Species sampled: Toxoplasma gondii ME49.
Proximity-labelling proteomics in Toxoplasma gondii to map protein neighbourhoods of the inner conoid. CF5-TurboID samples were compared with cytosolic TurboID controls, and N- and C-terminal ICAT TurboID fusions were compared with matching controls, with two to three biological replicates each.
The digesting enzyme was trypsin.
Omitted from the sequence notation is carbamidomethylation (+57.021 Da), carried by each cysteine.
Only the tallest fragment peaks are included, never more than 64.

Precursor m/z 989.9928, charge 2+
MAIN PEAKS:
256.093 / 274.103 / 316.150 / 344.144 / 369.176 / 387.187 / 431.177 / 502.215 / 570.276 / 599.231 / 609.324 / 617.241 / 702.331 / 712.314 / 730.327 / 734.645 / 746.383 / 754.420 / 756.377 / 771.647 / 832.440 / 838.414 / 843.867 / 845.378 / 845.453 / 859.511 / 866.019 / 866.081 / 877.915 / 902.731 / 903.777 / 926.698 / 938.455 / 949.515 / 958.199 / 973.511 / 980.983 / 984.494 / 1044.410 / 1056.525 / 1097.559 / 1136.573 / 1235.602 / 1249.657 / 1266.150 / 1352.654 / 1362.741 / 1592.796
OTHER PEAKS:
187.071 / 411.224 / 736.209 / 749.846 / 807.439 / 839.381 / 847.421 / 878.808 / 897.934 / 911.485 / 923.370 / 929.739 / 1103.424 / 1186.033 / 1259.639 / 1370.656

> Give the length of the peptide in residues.
The peptide is 17 residues long.

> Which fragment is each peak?
411.224: y3 +YTK, 609.324: y5 +PT, 746.383: y6 +H, 973.511: y8 +NL, 1136.573: y9 +Y, 1249.657: y10 +I, 1362.741: y11 +I, 1592.796: y13 +DD, 187.071: b2 +DA, 274.103: b3 +S, 387.187: b4 +L, 502.215: b5 +D, 617.241: b6 +D, 730.327: b7 +I, 1370.656: b12, 256.093: b3-H2O, 369.176: b4-H2O, 599.231: b6-H2O, 712.314: b7-H2O, 1352.654: b12-H2O, 702.331: a7, 980.983: p-H2O 2+, 316.150: internal SLD, 344.144: internal LDD, 431.177: internal SLDD

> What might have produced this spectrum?
DASLDDIIYNLHPTYTK 99%